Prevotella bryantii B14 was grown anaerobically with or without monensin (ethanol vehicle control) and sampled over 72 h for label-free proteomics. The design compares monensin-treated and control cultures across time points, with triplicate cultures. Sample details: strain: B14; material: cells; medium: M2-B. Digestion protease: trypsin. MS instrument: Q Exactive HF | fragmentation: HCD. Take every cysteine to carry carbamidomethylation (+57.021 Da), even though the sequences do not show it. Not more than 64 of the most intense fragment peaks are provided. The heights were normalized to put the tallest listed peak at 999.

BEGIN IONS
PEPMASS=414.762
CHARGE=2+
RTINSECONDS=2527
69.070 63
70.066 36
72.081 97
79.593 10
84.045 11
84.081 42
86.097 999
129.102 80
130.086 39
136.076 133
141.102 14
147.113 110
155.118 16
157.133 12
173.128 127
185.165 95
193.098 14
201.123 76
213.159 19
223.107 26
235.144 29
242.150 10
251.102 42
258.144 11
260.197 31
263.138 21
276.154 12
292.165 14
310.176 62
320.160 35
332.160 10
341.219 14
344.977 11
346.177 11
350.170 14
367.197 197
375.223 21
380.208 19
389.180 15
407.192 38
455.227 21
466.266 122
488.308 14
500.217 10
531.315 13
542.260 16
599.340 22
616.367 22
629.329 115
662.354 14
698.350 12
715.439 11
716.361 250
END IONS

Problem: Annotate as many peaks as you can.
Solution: Imm-V 72.081, Imm-E-H2O 84.045, Imm-K-NH3 84.081, Imm-L/I 86.097, y1-H2O 129.102, y1-NH3 130.086, y1 147.113, a2 185.165, b2 213.159, int(QI) 242.150, y2-H2O 258.144, y2 276.154, b3 341.219, y3 375.223, y4 488.308, y5-NH3 599.340, y5 616.367, y6 715.439

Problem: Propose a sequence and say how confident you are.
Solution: LVQIVEK [99%]

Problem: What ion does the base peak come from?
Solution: At m/z 86.097: Imm-L/I, corresponding to the immonium ion of leucine or isoleucine.